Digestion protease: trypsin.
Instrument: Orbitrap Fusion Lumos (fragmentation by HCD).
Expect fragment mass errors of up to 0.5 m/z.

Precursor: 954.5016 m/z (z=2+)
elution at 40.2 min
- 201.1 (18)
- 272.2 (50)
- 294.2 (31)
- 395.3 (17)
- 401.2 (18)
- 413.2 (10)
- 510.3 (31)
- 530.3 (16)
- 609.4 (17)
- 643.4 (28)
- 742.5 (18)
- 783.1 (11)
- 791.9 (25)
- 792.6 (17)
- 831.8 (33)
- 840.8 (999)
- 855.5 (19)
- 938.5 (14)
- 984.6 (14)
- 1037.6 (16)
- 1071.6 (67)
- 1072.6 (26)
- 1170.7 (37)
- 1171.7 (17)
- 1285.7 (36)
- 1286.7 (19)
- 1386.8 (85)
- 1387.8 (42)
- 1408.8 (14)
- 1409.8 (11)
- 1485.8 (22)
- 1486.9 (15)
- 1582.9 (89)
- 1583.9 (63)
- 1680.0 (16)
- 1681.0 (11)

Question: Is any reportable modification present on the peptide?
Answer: Negative.

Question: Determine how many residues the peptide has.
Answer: It contains 17 residues.

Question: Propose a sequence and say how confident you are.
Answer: DIPPVTDVSELVIEEPR - 99%

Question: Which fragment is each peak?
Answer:
201.1 → a2
272.2 → y2
401.2 → y3
530.3 → y4
643.4 → y5
742.5 → y6
791.9 → y14^2
831.8 → y15-H2O^2
840.8 → y15^2
855.5 → y7
1071.6 → y9
1072.6 → y9+i
1170.7 → y10
1171.7 → y10+i
1285.7 → y11
1286.7 → y11+i
1386.8 → y12
1387.8 → y12+i
1485.8 → y13
1486.9 → y13+i
1582.9 → y14
1583.9 → y14+i

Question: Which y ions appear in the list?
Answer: y2, y3, y4, y5, y6, y7, y9, y10, y11, y12, y13, y14 and y15.